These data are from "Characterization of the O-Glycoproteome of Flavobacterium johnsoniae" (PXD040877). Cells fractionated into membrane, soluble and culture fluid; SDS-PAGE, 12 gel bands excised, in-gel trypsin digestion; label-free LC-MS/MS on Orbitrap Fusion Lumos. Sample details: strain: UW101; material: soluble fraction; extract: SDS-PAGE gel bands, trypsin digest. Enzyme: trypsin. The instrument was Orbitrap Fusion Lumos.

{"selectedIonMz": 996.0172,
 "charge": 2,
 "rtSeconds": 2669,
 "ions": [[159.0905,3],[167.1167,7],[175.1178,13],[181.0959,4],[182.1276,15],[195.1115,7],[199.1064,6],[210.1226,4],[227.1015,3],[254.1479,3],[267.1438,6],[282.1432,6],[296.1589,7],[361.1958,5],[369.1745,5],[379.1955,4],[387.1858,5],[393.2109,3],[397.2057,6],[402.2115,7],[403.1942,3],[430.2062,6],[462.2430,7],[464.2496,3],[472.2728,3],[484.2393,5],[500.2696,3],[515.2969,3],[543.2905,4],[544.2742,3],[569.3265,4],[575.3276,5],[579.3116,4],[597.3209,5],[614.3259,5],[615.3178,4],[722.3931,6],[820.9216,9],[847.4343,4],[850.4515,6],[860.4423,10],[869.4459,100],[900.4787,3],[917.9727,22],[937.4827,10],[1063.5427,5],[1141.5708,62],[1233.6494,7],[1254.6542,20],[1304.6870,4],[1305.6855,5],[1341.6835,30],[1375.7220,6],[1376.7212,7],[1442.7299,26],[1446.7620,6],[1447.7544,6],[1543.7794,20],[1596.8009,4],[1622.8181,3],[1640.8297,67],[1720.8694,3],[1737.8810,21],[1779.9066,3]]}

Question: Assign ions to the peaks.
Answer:
y1 +R	175.12
y2 +W	361.20
y3 +T	462.24
y4 +L	575.33
y5 +F	722.39
y7 +SQ	937.48
y10 +LFG	1254.65
y11 +S	1341.68
y12 +T	1442.73
y13 +T	1543.78
y14 +P	1640.83
y14^2	820.92
y15 +P	1737.88
y15^2	869.45
y16^2 +P	917.97
b3 +GVP	254.15
b12	1141.57
y14-18	1622.82
y15-17	1720.87
y15-18^2	860.44
internal-PP-28	167.12
internal-PT-18	181.10
internal-PP	195.11
internal-PT	199.11
internal-PPT	296.16
internal-PTTS	387.19
internal-PPPT	393.21
internal-PPTT	397.21
internal-PPTTS	484.24
internal-PTTSL	500.27
internal-PPTTSL	597.32
immonium W	159.09

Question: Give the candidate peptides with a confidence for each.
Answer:
1) GVPPPTTSLFGSQFLTWR, 99%

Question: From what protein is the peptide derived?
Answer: Type 2A encapsulin shell protein SrpI-like domain-containing protein (Fjoh_4654, A5FAW8), residues 195 to 212.

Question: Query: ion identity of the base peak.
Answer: That peak, m/z 869.4459, is y15^2: the last 15 residues (PPTTSLFGSQFLTWR), charge 2+.

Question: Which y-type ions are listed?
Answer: y1, y2, y3, y4, y5, y7, y10, y11, y12, y13, y14, y15 and y16.

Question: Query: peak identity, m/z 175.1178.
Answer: m/z 175.1178 = y1; the last residue (R), charge 1+.